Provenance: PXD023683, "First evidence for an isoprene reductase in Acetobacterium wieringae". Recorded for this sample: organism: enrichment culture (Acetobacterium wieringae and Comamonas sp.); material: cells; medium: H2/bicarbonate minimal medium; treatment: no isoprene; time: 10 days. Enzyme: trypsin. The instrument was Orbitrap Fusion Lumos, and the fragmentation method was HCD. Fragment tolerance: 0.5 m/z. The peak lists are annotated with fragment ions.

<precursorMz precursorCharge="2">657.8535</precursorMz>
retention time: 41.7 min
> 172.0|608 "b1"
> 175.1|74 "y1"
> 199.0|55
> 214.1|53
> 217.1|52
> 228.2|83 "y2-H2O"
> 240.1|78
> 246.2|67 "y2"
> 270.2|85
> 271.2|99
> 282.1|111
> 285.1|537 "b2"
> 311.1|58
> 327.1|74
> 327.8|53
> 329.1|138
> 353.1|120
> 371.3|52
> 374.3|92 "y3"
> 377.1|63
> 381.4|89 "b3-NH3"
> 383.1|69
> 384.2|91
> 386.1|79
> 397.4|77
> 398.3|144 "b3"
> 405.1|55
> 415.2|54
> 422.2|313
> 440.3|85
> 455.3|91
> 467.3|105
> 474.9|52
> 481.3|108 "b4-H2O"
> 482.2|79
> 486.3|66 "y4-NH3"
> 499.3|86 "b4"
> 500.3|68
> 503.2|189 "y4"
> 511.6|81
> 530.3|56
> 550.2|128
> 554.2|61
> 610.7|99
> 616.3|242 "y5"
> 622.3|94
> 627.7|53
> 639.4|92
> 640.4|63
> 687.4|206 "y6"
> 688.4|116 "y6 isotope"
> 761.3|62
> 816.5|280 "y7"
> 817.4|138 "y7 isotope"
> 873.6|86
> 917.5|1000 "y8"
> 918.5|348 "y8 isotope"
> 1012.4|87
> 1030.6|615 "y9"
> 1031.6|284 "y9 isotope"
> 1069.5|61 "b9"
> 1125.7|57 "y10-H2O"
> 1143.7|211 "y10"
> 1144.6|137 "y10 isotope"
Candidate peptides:
- [Carbamyl]-QILTEALEQAR 0.90
Formula: C55H95N17O20
Monoisotopic mass: 1313.6939 Da
Observed mass: 1313.692 Da
Residues whose order the peaks leave open: none